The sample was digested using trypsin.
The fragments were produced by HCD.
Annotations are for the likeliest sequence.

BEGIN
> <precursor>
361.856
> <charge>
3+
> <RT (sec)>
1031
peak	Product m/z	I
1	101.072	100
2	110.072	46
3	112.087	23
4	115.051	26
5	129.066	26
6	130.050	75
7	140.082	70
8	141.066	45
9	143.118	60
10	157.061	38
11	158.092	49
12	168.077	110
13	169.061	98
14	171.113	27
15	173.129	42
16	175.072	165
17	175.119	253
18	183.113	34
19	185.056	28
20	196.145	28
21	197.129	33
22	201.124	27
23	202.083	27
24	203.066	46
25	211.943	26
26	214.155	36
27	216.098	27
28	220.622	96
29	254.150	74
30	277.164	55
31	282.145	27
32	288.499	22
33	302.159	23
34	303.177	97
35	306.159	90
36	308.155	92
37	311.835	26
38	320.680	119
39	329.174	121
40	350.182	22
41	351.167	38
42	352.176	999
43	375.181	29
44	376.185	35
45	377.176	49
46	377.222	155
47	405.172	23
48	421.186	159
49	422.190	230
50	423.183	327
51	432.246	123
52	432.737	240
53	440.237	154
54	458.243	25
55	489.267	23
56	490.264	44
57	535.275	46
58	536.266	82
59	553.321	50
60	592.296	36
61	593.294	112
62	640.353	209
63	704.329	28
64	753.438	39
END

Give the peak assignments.
y1 = 175.119, y7-NH3++ = 432.737, y5 = 640.353, a2 = 175.072, y6++ = 377.222, y3 = 440.237, y7-H2O++ = 432.246, y5++ = 320.680, imm. Q = 101.072, y2 = 303.177, y3++ = 220.622, y4++ = 277.164, y4 = 553.321, y1-NH3 = 158.092, imm. H = 110.072, b2 = 203.066, y6 = 753.438, b2-H2O = 185.056, imm. R-NH3 = 112.087

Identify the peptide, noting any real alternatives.
DSQLSLHQR (prob. 0.99)

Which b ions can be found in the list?
b2.

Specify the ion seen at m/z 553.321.
That peak, m/z 553.321, is y4: the last 4 residues (LHQR), charge 1+.

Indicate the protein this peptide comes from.
Zinc finger protein 420 (ZNF420, Q8TAQ5), residues 179 to 187.